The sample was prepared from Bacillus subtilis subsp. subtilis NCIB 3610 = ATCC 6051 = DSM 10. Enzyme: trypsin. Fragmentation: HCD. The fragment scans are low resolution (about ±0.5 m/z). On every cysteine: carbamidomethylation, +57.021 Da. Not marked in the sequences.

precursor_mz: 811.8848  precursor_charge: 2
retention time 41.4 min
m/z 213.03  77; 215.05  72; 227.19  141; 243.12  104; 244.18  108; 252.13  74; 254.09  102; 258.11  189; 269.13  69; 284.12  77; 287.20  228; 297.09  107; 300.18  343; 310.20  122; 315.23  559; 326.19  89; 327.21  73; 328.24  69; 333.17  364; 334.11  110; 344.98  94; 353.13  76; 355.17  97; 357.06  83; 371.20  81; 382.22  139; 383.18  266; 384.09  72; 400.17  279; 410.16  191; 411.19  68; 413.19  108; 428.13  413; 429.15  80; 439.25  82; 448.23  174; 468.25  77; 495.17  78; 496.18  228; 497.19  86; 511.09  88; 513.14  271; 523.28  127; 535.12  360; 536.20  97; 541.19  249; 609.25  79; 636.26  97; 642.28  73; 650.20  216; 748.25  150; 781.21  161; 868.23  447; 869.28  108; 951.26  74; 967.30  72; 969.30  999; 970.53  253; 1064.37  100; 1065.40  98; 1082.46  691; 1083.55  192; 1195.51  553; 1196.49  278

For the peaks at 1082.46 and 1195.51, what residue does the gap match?
The residue mass of leucine or isoleucine (L/I) is 113.08, which matches the gap of 113.05.

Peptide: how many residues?
16 amino acid residues.

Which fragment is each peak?
| m/z | ion |
|---|---|
| 333.17 | y3 |
| 448.23 | y4 |
| 535.12 | y5 |
| 650.20 | y6 |
| 781.21 | y7 |
| 868.23 | y8 |
| 969.30 | y9 |
| 1082.46 | y10 |
| 1195.51 | y11 |
| 315.23 | b4 |
| 428.13 | b5 |
| 541.19 | b6 |
| 258.11 | y2-H2O |
| 951.26 | y9-H2O |
| 1064.37 | y10-H2O |
| 297.09 | b4-H2O |
| 410.16 | b5-H2O |
| 523.28 | b6-H2O |
| 636.26 | b7-H2O |
| 400.17 | a5 |
| 513.14 | a6 |
| 411.19 | b5-H2O isotope |
| 429.15 | b5 isotope |
| 536.20 | y5 isotope |
| 869.28 | y8 isotope |
| 1083.55 | y10 isotope |
| 1196.49 | y11 isotope |

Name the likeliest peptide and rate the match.
  GAGEILLTSMDSDGEK: 99%